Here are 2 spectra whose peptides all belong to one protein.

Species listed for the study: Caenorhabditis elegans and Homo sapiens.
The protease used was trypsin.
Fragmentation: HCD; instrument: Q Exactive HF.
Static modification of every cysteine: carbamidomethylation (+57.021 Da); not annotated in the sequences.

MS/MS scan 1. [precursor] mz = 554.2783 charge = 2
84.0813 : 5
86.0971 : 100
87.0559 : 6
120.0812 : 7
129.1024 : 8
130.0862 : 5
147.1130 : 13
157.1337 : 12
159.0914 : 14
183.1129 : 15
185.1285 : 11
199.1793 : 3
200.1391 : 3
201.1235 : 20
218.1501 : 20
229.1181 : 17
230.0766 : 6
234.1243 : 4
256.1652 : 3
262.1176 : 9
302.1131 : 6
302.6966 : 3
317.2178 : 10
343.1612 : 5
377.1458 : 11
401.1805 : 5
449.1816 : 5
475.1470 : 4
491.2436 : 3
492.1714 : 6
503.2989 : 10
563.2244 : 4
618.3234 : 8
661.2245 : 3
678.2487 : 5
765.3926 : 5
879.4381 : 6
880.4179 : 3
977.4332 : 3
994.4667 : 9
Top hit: LDNFDWVAK
Confidence: firm
Fragment annotation:
84.0813 : 5 = immonium K-NH3
86.0971 : 100 = immonium L/I
87.0559 : 6 = immonium N
120.0812 : 7 = immonium F
129.1024 : 8 = y1-H2O
130.0862 : 5 = y1-NH3
147.1130 : 13 = y1
157.1337 : 12 = unassigned
159.0914 : 14 = immonium W
183.1129 : 15 = unassigned
185.1285 : 11 = unassigned
199.1793 : 3 = unassigned
200.1391 : 3 = y2-H2O
201.1235 : 20 = a2
218.1501 : 20 = y2
229.1181 : 17 = b2
230.0766 : 6 = int. DN
234.1243 : 4 = int. NF-CO
256.1652 : 3 = unassigned
262.1176 : 9 = int. NF
302.1131 : 6 = int. DW
302.6966 : 3 = unassigned
317.2178 : 10 = y3
343.1612 : 5 = b3
377.1458 : 11 = int. DNF
401.1805 : 5 = int. DWV
449.1816 : 5 = int. FDW
475.1470 : 4 = unassigned
491.2436 : 3 = unassigned
492.1714 : 6 = int. DNFD
503.2989 : 10 = y4
563.2244 : 4 = int. NFDW
618.3234 : 8 = y5
661.2245 : 3 = unassigned
678.2487 : 5 = unassigned
765.3926 : 5 = y6
879.4381 : 6 = y7
880.4179 : 3 = unassigned
977.4332 : 3 = y8-NH3
994.4667 : 9 = y8

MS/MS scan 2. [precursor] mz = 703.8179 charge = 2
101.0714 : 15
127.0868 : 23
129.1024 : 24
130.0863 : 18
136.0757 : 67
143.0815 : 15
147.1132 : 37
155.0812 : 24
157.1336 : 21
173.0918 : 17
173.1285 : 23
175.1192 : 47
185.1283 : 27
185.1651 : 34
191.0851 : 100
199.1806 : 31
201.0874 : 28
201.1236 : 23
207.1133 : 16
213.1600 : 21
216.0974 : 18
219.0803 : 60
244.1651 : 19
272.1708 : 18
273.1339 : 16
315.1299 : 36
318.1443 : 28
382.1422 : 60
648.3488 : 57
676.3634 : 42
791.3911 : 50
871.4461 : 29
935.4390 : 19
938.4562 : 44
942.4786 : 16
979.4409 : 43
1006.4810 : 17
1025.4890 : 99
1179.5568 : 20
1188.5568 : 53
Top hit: M[+15.9949]AYSFDSTALER
Confidence: firm
Fragment annotation:
101.0714 : 15 = unassigned
127.0868 : 23 = unassigned
129.1024 : 24 = unassigned
130.0863 : 18 = unassigned
136.0757 : 67 = immonium Y
143.0815 : 15 = unassigned
147.1132 : 37 = unassigned
155.0812 : 24 = b2-CH4SO
157.1336 : 21 = int. AL-CO
173.0918 : 17 = int. TA
173.1285 : 23 = unassigned
175.1192 : 47 = y1
185.1283 : 27 = int. AL
185.1651 : 34 = unassigned
191.0851 : 100 = a2
199.1806 : 31 = unassigned
201.0874 : 28 = unassigned
201.1236 : 23 = unassigned
207.1133 : 16 = unassigned
213.1600 : 21 = unassigned
216.0974 : 18 = unassigned
219.0803 : 60 = b2
244.1651 : 19 = unassigned
272.1708 : 18 = unassigned
273.1339 : 16 = unassigned
315.1299 : 36 = unassigned
318.1443 : 28 = b3-CH4SO
382.1422 : 60 = b3
648.3488 : 57 = unassigned
676.3634 : 42 = y6
791.3911 : 50 = y7
871.4461 : 29 = unassigned
935.4390 : 19 = unassigned
938.4562 : 44 = y8
942.4786 : 16 = unassigned
979.4409 : 43 = unassigned
1006.4810 : 17 = unassigned
1025.4890 : 99 = y9
1179.5568 : 20 = unassigned
1188.5568 : 53 = y10

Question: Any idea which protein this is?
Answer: ATPase family AAA domain-containing protein 3 (atad-3, Q20748, Caenorhabditis elegans).

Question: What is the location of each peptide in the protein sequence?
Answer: MAYSFDSTALER (43-54), LDNFDWVAK (505-513).

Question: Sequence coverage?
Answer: A total of 21 of 595 residues (4%).